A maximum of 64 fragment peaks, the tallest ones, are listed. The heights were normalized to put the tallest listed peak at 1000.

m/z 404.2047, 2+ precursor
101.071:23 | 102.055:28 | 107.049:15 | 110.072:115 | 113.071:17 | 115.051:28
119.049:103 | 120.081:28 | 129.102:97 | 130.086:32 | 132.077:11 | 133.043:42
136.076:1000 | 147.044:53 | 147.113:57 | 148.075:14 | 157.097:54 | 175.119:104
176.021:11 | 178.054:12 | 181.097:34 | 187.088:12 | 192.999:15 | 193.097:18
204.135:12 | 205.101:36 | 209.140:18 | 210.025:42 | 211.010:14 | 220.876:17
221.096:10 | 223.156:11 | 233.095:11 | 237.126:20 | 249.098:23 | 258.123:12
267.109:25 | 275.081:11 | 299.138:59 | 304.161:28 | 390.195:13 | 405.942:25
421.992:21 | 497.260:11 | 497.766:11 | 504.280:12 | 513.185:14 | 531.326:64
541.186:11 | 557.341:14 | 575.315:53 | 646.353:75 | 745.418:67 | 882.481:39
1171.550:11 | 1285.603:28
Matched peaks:
175.119 y1
304.161 y2
504.280 y4
575.315 y5
233.095 b2
205.101 a2
102.055 immonium E
Suggested sequence: TMASLER
Reliability: 90%
Modifications: none
Chemical formula: C32H58N10O12S
Precursor mass error: -1.0 ppm

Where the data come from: The digest was prepared with trypsin. Measured on Orbitrap Fusion. Fragment peaks have been charge-reduced to 1+ wherever their charge could be determined.